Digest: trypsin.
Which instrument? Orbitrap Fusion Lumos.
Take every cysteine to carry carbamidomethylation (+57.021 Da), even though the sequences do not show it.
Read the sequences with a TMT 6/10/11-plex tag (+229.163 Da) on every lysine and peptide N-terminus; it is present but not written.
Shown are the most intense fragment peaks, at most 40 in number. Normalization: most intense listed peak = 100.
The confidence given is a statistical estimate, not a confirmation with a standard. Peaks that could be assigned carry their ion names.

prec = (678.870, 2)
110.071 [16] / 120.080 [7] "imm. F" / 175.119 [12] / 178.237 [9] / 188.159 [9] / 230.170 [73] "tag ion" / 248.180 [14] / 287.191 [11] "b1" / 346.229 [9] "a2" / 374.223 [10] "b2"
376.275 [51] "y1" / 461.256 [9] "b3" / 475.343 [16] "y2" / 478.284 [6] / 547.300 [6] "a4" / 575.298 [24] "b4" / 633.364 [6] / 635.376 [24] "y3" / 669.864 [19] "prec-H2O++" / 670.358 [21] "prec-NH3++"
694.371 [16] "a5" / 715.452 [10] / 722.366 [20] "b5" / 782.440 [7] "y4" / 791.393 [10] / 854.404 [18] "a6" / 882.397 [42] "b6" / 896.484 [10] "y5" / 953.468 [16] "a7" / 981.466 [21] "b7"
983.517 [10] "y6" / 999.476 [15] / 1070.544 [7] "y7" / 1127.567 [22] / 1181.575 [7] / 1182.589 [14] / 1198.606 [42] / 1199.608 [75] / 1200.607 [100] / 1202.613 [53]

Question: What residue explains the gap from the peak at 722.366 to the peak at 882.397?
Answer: The spacing of 160.031 matches cysteine (C) with carbamidomethylation, whose residue mass is 160.031.

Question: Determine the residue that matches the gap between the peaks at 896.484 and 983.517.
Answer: The residue mass of serine (S) is 87.032, which matches the gap of 87.033.

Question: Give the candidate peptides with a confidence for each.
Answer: {"GSSNFCVK": 0.99}

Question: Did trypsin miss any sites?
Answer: No missed sites.

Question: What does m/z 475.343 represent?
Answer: The signal at m/z 475.343 is annotated y2: the last 2 residues (VK), charge 1+.

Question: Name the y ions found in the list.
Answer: y1, y2, y3, y4, y5, y6 and y7.